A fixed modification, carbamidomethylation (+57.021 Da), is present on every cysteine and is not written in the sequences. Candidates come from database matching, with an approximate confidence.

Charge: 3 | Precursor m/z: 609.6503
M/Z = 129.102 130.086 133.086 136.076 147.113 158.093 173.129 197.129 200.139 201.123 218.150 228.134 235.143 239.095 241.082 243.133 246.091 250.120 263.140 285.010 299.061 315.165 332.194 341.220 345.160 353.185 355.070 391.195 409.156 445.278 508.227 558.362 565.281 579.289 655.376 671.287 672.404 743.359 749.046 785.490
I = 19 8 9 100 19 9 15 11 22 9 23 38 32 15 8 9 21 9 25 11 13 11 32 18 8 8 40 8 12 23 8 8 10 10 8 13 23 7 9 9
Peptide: YVMNYLEEINLLNAK - confident
Formula: C83H131N19O25S | Monoisotopic mass: 1825.9284 Da | Error: +0.4 ppm | Share of listed intensity explained: 74% | Order not shown by the fragments: Y1-V2, M3-N4, L6-E8
Annotation: 136.076 [imm(Y)], 228.134 [int(IN)], 235.143 [a2], 332.194 [y3], 263.140 [b2], 445.278 [y4], 672.404 [y6], 218.150 [y2], 200.139 [y2-18], 246.091 [int(MN)], 129.102 [y1-18], 147.113 [y1], 341.220 [int(INL)], 671.287 [b5], 409.156 [int(MNY)], 315.165 [y3-17], 201.123 [y2-17], 785.490 [y7], 243.133 [int(LE)], 558.362 [y5], 130.086 [y1-17], 508.227 [b4], 345.160 [int(VMN)], 655.376 [y6-17], 391.195 [int(NYL)]

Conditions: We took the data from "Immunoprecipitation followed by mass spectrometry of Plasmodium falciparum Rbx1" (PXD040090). This sample is of Plasmodium falciparum 3D7 origin. Interaction partners of the Plasmodium falciparum RING-box protein Rbx1 were identified by Myc-Trap immunoprecipitation from parasites episomally expressing myc-tagged PfRbx1. Wild type D10 parasites processed the same way served as the control, with three experiments each. Sample conditions: genotype: episomal PfRbx1-myc expression; treatment: Myc-Trap immunoprecipitation; extract: anti-Myc immunoprecipitate eluate. The digesting enzyme was trypsin. Mass spectrometer: Q Exactive HF. Fragmentation method: HCD.